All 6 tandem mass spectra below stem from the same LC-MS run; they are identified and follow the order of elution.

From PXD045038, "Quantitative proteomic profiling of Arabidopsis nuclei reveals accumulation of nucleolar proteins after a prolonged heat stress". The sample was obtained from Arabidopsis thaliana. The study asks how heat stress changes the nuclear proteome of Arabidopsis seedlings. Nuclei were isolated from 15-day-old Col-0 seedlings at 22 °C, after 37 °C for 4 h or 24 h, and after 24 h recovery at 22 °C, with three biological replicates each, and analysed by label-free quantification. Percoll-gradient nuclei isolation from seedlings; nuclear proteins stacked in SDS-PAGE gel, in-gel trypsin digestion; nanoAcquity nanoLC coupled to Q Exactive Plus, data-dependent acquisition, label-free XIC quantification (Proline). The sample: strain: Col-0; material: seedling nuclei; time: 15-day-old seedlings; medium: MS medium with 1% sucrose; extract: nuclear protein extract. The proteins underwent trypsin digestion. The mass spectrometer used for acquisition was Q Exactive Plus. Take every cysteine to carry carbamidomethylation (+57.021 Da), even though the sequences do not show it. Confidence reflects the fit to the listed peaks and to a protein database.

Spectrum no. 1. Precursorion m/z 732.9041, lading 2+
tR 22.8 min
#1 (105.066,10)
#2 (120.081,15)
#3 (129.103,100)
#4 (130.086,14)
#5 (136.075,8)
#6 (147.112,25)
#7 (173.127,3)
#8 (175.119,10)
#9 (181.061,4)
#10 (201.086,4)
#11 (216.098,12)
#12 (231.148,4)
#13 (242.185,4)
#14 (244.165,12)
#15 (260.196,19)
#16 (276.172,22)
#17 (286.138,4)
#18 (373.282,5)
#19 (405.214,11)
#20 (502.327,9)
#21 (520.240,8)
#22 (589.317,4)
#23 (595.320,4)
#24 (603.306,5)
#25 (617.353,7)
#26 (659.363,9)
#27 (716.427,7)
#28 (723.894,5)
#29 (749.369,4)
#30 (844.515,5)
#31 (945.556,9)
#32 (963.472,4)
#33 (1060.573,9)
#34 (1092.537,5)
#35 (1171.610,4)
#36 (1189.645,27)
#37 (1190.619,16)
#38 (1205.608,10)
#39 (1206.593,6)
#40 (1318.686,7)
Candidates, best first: {"FKEDTKVDEILK": "99%"}
PTMs: none; Theoretical neutral mass: 1463.7872 Da; Share of listed intensity explained: 79%; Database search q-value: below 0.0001; Protein match: Stress-response A/B barrel domain-containing protein At5g22580 (At5g22580, Q9FK81); Measured neutral mass: 1463.794 Da
Fragment ions: F immonium = 120.081, y1-H2O = 129.103, y1-NH3 = 130.086, y1 = 147.112, y2-H2O = 242.185, y2 = 260.196, b2 = 276.172, y3 = 373.282, b3 = 405.214, y4 = 502.327, b4 = 520.240, y10(2+) = 595.320, b10(2+) = 603.306, y5 = 617.353, y11(2+) = 659.363, y6 = 716.427, parent-H2O(2+) = 723.894, b6 = 749.369, y7 = 844.515, y8 = 945.556, b8 = 963.472, y9 = 1060.573, b9 = 1092.537, y10-H2O = 1171.610, y10 = 1189.645, b10 = 1205.608, b11 = 1318.686

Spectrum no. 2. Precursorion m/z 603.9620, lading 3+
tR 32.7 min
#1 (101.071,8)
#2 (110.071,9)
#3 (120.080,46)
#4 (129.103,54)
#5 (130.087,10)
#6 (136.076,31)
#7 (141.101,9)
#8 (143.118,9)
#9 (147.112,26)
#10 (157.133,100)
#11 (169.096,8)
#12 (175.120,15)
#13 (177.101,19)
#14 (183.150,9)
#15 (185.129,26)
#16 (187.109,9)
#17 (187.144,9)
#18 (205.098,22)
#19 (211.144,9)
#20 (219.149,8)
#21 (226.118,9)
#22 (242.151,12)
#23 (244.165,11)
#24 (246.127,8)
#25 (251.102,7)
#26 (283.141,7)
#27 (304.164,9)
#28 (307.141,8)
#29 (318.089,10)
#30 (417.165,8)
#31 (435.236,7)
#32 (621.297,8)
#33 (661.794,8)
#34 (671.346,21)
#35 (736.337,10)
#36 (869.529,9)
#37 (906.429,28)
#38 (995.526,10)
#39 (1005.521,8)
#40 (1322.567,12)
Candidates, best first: {"AIGFVSDDVGLDADKCK": "99%"}
PTMs: only the fixed ones; Theoretical neutral mass: 1808.8615 Da; Share of listed intensity explained: 67%; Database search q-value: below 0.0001; Measured neutral mass: 1808.864 Da
Fragment ions: F immonium = 120.080, y1-H2O = 129.103, y1-NH3 = 130.087, y1 = 147.112, a2 = 157.133, int(VS-H2O) = 169.096, int(GF-CO) = 177.101, b2 = 185.129, int(VS) = 187.109, int(GF) = 205.098, b3 = 242.151, int(GFV) = 304.164, y2 = 307.141, int(SDD) = 318.089, y3 = 435.236, y5 = 621.297, y12(2+) = 661.794, y6 = 736.337, y8 = 906.429, y12 = 1322.567

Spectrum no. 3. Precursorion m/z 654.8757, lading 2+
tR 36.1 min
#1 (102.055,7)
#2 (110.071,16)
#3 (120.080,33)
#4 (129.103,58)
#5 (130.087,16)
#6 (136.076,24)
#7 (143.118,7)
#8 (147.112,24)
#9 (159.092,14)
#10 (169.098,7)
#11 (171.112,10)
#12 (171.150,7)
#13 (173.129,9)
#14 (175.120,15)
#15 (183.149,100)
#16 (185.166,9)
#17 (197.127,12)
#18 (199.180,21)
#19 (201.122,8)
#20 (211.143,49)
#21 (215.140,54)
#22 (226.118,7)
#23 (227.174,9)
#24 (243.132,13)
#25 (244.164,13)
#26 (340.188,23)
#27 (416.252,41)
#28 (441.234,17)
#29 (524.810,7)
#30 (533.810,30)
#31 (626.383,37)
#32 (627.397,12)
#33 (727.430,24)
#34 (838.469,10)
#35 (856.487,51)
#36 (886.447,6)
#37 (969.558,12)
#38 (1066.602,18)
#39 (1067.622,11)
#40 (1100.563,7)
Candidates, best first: {"EIPIETPLPATK": "99%"}
PTMs: none; Theoretical neutral mass: 1307.7337 Da; Share of listed intensity explained: 70%; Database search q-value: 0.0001; Protein match: BAG family molecular chaperone regulator 5, mitochondrial (BAG5, O65373); Measured neutral mass: 1307.737 Da
Fragment ions: a1 = 102.055, y1-H2O = 129.103, y1-NH3 = 130.087, y1 = 147.112, int(PA) = 169.098, int(IP-CO) = 183.149, int(IP) = 211.143, a2 = 215.140, b2 = 243.132, b3 = 340.188, y4 = 416.252, int(PIET) = 441.234, y10-H2O(2+) = 524.810, y10(2+) = 533.810, y6 = 626.383, y7 = 727.430, y8-H2O = 838.469, y8 = 856.487, y9 = 969.558, y10 = 1066.602

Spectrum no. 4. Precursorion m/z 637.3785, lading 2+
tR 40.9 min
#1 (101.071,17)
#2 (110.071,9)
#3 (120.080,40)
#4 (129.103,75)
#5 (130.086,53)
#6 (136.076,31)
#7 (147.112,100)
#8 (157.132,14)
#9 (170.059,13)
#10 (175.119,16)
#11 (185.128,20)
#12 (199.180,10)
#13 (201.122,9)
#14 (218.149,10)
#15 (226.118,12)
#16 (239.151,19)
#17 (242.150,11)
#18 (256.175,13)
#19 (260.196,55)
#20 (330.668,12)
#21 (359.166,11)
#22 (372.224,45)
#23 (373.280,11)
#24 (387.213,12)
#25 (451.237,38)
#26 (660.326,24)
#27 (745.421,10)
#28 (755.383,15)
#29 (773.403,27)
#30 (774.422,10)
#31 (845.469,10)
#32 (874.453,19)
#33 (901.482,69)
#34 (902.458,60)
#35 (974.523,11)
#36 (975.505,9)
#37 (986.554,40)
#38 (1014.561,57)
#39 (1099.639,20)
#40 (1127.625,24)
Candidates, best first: {"VRFPCIQIIK": "99%"}
PTMs: only the fixed ones; Theoretical neutral mass: 1272.7376 Da; Share of listed intensity explained: 69%; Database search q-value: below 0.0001; Measured neutral mass: 1272.742 Da
Fragment ions: Q immonium = 101.071, F immonium = 120.080, y1-H2O = 129.103, y1-NH3 = 130.086, y1 = 147.112, b2-NH3 = 239.151, int(IQ) = 242.150, b2 = 256.175, y2 = 260.196, b5(2+) = 330.668, y3 = 373.280, b6(2+) = 387.213, b7(2+) = 451.237, b5 = 660.326, a6 = 745.421, b6 = 773.403, b7 = 901.482, a8 = 986.554, b8 = 1014.561, a9 = 1099.639, b9 = 1127.625

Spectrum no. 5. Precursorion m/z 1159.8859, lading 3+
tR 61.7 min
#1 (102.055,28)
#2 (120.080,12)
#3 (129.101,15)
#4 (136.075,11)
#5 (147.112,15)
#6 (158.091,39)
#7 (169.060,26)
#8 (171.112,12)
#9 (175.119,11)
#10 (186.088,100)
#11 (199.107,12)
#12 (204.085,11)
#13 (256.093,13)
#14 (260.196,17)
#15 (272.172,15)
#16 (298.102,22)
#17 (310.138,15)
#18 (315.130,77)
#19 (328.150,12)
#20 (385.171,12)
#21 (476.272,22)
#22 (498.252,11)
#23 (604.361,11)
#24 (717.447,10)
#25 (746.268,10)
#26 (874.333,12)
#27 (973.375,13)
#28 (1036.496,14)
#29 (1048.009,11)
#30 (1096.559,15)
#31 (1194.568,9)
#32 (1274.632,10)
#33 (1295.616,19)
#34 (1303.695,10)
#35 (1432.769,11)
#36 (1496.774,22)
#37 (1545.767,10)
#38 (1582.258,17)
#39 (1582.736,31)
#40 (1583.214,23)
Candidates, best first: {"NAEPTECEEQVAQALFDLENTNQELKSELK": "90%"}
PTMs: only the fixed ones; Theoretical neutral mass: 3476.6253 Da; Share of listed intensity explained: 63%; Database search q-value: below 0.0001; Measured neutral mass: 3476.636 Da
Fragment ions: E immonium = 102.055, F immonium = 120.080, y1-H2O = 129.101, y1 = 147.112, a2 = 158.091, b2-NH3 = 169.060, int(VA) = 171.112, b2 = 186.088, int(PT) = 199.107, y2 = 260.196, b3-NH3 = 298.102, int(EPT-H2O) = 310.138, b3 = 315.130, int(EPT) = 328.150, y4 = 476.272, y5 = 604.361, y6 = 717.447, int(PTECEE) = 746.268, y11 = 1303.695, y27(2+) = 1582.258

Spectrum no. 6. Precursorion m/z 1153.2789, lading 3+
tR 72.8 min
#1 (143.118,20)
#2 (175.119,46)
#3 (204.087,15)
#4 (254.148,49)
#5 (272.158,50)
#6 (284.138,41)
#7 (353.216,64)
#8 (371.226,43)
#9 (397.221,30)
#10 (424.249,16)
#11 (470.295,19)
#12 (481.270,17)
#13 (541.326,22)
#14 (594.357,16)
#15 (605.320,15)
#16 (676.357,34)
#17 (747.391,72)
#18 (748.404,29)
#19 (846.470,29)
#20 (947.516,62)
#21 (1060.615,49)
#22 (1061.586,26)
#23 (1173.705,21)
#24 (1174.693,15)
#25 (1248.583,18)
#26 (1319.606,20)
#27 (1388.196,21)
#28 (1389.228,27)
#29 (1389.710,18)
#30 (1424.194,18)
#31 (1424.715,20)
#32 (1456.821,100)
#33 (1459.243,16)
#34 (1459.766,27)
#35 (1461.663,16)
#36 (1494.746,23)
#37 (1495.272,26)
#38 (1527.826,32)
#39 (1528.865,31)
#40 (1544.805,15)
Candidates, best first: {"GITVVAAAGNEGPGAHTVDNVAPWLLTVAATTLDR": "90%"}
PTMs: none; Theoretical neutral mass: 3456.8001 Da; Share of listed intensity explained: 71%; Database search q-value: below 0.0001; Measured neutral mass: 3456.815 Da
Fragment ions: a2 = 143.118, y1 = 175.119, b3-H2O = 254.148, b3 = 272.158, int(PW) = 284.138, b4-H2O = 353.216, b4 = 371.226, int(PWL) = 397.221, b5 = 470.295, b6 = 541.326, b7-H2O = 594.357, y5 = 605.320, y6 = 676.357, y7 = 747.391, y8 = 846.470, y9 = 947.516, y10 = 1060.615, y11 = 1173.705, y27(2+) = 1388.196, y13 = 1456.821, y29(2+) = 1459.243, y30(2+) = 1494.746, y14 = 1527.826